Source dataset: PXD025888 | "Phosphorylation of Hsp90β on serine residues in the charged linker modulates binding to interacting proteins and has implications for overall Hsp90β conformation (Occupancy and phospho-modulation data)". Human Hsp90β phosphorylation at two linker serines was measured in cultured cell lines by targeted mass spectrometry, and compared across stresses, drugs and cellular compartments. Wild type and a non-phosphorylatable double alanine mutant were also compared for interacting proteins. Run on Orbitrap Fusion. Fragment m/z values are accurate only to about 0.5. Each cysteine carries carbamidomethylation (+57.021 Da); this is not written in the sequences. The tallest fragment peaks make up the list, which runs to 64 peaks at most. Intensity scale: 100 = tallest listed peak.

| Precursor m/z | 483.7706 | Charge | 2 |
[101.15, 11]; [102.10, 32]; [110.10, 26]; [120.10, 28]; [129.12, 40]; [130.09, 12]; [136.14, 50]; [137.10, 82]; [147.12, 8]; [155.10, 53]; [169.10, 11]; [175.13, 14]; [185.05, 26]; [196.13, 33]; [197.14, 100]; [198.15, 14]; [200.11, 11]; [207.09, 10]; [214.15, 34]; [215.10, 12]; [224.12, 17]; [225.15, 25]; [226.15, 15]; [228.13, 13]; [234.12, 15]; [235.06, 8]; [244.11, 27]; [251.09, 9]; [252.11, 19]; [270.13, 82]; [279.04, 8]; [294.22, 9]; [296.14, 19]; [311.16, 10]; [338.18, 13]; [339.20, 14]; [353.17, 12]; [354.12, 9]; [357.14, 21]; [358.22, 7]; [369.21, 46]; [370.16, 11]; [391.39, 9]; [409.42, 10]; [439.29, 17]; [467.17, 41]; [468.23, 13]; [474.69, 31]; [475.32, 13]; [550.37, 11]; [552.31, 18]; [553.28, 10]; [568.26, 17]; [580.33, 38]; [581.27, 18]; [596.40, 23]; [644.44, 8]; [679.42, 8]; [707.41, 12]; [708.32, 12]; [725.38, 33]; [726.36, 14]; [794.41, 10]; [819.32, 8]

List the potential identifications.
QIENIVDK[+8.0142] [99%]

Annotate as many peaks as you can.
- a1, 101.15
- y1-H2O, 137.10
- y1, 155.10
- a2, 214.15
- b2-H2O, 224.12
- b2-NH3, 225.15
- y2-H2O, 252.11
- y2, 270.13
- b3-H2O, 353.17
- y3, 369.21
- y3 isotope, 370.16
- b4-H2O, 467.17
- precursor-H2O++, 474.69
- b5-H2O, 580.33
- y5, 596.40
- b6-H2O, 679.42
- y6-H2O, 707.41
- y6, 725.38
- y6 isotope, 726.36
- b7-H2O, 794.41

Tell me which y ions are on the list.
y1, y2, y3, y5 and y6.

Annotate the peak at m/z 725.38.
Assignment for m/z 725.38: y6, i.e. the last 6 residues (ENIVDK), charge 1+.

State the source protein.
Large subunit GTPase 1 homolog (LSG1, Q9H089), residues 587 to 594.